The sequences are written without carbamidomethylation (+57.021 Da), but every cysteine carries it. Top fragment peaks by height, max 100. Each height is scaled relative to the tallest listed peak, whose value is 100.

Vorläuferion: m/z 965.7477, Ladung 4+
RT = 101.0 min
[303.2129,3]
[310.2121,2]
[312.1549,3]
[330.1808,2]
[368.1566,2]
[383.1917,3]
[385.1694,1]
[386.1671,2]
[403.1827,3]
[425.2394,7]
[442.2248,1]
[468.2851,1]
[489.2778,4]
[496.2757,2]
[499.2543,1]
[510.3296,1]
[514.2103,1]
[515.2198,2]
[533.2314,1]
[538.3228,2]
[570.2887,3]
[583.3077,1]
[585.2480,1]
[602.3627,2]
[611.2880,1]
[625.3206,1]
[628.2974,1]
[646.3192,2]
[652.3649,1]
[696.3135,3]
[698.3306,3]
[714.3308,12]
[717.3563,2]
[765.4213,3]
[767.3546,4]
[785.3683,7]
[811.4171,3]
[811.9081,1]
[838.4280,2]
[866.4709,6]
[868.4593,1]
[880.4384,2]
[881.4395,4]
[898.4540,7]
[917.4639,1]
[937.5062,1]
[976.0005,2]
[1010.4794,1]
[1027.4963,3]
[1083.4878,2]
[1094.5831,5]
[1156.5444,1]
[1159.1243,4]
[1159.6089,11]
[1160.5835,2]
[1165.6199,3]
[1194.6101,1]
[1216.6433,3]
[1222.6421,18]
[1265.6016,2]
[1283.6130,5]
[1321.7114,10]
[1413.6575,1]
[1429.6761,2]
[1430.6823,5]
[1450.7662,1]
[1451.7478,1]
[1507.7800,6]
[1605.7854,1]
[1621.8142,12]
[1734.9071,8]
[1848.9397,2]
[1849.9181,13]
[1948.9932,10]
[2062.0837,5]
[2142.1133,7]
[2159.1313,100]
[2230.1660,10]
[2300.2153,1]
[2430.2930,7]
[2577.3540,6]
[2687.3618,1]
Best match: SLSDPDVAIEQQFISAPLVDINGEVGAEVTYLGEKR
Confidence: confident, 99%
Mods: none; Chemical formula: C170H271N43O59; Intensity explained: 82%; Bonds covered: 25 of 35; Source protein: Heat shock protein Hsp88 (SMACR_01721, A0A8S8ZYJ1); Protein positions: 74-109; Species: Sordaria macrospora; Neutral mass: 3858.962 Da; Stretches of unproven order: S1-D4, P5-V7, I14-S15, E28-V29, G33-E34, K35-R36
Interpreted peaks: {"y20": 2159.13, "y11": 1222.64, "y17": 1849.92, "y15": 1621.81, "b7": 714.33, "y21": 2230.17, "y18": 1948.99, "y12": 1321.71, "y16": 1734.91, "y20-NH3": 2142.11, "int(PLVD)": 425.24, "b9": 898.45, "y23": 2430.29, "b8": 785.37, "y14": 1507.78, "y7": 866.47, "y24": 2577.35, "b12": 1283.61, "b13": 1430.68, "y9": 1094.58, "y19": 2062.08, "y4": 489.28, "b8-H2O": 767.35, "b10": 1027.50, "b4": 403.18, "y6": 765.42, "y2": 303.21, "y10": 1165.62, "int(PDV)": 312.15, "b7-H2O": 696.31, "int(PDVA)": 383.19, "y15(2+)": 811.42, "int(PDVAI)": 496.28, "int(EQQ)": 386.17, "y5": 602.36, "int(PLVDI)": 538.32, "int(EQQ-H2O)": 368.16, "int(PLV)": 310.21, "b12-H2O": 1265.60, "b9-H2O": 880.44, "int(IEQQ)": 499.25, "int(PDVAIE)": 625.32, "b4-H2O": 385.17, "y10(2+)": 583.31, "b13-NH3": 1413.66, "int(PLVDIN)": 652.36, "y13": 1450.77}

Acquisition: The biological source of the sample is Sordaria macrospora. The sample: strain: R19027 (wild type); genotype: wild type; genome: PRJNA391581; material: mycelium; time: 7 days; medium: BMM liquid medium; method: trypsin digestion, pH 8. The protease used was trypsin.